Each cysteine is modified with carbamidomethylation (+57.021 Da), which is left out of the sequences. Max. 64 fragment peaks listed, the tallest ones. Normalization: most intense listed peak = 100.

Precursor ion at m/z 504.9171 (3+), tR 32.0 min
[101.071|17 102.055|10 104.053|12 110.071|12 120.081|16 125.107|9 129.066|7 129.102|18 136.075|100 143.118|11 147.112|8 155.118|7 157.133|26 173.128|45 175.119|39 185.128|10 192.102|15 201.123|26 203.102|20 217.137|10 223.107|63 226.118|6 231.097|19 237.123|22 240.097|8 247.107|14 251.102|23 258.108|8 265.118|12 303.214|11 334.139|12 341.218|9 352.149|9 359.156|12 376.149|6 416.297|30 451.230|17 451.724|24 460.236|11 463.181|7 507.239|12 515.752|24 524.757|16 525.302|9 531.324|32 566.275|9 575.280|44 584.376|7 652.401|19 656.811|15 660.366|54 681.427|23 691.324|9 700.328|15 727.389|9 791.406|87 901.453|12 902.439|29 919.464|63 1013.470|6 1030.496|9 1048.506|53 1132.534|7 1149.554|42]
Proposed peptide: LSYTQ(deam)QMEDLKR
Confidence: near certain
Monoisotopic mass: 1511.7290 Da | Precursor error: +0.3 ppm | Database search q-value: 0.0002 | From protein: Myosin-6 (MYH6, P13533) | Position in protein: 1308-1319 | Species: Homo sapiens | Measured neutral mass: 1511.729 Da
Peak labels: [(175.119, "y1"), (303.214, "y2"), (416.297, "y3"), (531.324, "y4"), (660.366, "y5"), (791.406, "y6"), (919.464, "y7"), (460.236, "y7^2+"), (1048.506, "y8"), (524.757, "y8^2+"), (1149.554, "y9"), (575.280, "y9^2+"), (656.811, "y10^2+"), (700.328, "y11^2+"), (201.123, "b2"), (901.453, "y7-H2O"), (902.439, "y7-NH3"), (451.230, "y7-H2O^2+"), (451.724, "y7-NH3^2+"), (1030.496, "y8-H2O"), (515.752, "y8-H2O^2+"), (1132.534, "y9-NH3"), (566.275, "y9-H2O^2+"), (691.324, "y11-H2O^2+"), (173.128, "a2"), (203.102, "internal TQ(deam)-CO"), (223.107, "internal SY-CO"), (231.097, "internal TQ(deam)"), (237.123, "internal YT-CO"), (247.107, "internal YT-H2O"), (251.102, "internal SY"), (258.108, "internal Q(deam)Q"), (265.118, "internal YT"), (334.139, "internal SYT-H2O"), (352.149, "internal SYT"), (359.156, "internal TQ(deam)Q"), (101.071, "imm(Q)"), (102.055, "imm(E)"), (104.053, "imm(M)"), (136.075, "imm(Y)")]

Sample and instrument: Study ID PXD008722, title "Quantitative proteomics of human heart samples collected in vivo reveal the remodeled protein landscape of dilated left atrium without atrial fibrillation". Organism of origin: Homo sapiens. Conditions of this sample: material: right atrium biopsy; clinical group: mitral valve regurgitation; fraction: 4. The sample was digested using trypsin. These are HCD spectra acquired on Q Exactive.